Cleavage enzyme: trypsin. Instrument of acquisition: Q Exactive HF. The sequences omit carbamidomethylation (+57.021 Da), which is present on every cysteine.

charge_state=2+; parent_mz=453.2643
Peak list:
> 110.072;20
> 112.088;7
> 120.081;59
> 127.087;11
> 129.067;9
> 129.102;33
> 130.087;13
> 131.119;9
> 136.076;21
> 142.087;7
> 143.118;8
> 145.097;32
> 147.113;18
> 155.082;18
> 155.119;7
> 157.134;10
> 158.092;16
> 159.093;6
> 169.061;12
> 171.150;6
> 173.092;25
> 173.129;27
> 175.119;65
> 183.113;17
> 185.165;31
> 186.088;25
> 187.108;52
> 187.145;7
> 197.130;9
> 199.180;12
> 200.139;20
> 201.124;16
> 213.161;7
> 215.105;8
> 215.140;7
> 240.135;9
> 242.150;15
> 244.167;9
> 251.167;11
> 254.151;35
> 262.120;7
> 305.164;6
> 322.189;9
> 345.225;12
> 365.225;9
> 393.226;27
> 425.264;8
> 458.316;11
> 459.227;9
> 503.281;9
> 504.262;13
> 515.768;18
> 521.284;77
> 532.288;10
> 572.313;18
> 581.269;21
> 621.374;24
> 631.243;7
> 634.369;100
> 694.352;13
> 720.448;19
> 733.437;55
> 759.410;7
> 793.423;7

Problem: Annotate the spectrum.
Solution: 175.12 (y1 +R), 322.19 (y2 +F), 393.23 (y3 +A), 521.28 (y4 +Q), 634.37 (y5 +I), 733.44 (y6 +V), 173.09 (b2 +AT), 158.09 (y1-NH3), 305.16 (y2-NH3), 504.26 (y4-NH3), 155.08 (b2-H2O), 254.15 (b3-H2O), 145.10 (a2), 244.17 (a3), 173.13 (int(TV-CO)), 183.11 (int(TV-H2O)), 185.17 (int(VI-CO)), 201.12 (int(TV)), 213.16 (int(VI)), 242.15 (int(IQ)), 112.09 (immonium R-NH3), 120.08 (immonium F)

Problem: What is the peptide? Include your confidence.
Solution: ATVIQAFR
Confidence: very strong, 99%
Alternative assignments: -